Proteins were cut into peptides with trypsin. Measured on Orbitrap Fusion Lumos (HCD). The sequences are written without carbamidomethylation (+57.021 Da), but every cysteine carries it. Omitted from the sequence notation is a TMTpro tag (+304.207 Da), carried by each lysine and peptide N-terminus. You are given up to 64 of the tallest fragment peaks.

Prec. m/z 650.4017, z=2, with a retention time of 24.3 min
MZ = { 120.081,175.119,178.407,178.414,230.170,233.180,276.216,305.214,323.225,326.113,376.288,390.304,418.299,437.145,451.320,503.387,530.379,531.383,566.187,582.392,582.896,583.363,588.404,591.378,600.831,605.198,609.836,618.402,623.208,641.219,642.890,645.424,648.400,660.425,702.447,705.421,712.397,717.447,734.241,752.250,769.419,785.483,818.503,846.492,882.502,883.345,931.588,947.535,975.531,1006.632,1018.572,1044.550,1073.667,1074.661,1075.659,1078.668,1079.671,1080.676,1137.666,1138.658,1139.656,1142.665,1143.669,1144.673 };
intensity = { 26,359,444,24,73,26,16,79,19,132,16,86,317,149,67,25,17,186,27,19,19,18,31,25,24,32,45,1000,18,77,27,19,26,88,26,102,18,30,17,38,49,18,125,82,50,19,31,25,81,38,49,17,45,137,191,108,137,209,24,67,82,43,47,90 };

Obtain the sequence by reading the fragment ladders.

For the precursor at m/z 650.4017 in charge state 2+, the neutral mass is 1298.789 Da.

Beginning at water plus a proton (19.018), read the y ions from the C-terminus:
y1 451.320: +432.302 = K(+304.21)
y? 712.397: +261.077 = possibly C(+57.02) + T, or M(+15.99) + N
y? 769.419: +57.022 = G
y? 882.502: +113.083 = L/I
Step from the final y ion to the whole peptide (MH+): 417.29 = L/I with the terminal +304.21

b series, reading in from the N-terminus, initial value a proton (1.007):
b1 418.299: +417.292 = L/I with the terminal +304.21
b2 531.383: +113.084 = L/I
b3 588.404: +57.021 = G
b4 645.424: +57.020 = G
b5 702.447: +57.023 = G
Last b ion to MH+ minus water: 579.34 = possibly K(+304.21) + M(+15.99)

b 702.447 plus y 451.320 differs from the neutral mass plus two protons by 147.04 = M(+15.99)

The match is the peptide LLGGGM(ox)K. Its calculated mass is 1298.788 Da. The ladders do not distinguish L from I.

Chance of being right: 99%
Identified fragments: 618.402 parent-CH4SO++, 418.299 b1+, 531.383 b2+, 818.503 y6-CH4SO+, 705.421 y5-CH4SO+, 390.304 a1+, 305.214 cleaved tag, 451.320 y1+, 882.502 y6+, 769.419 y5+, 588.404 b3+, 702.447 b5+, 648.400 y4-CH4SO+, 503.387 a2+, 591.378 y3-CH4SO+, 645.424 b4+, 712.397 y4+, 785.483 b6-CH4SO+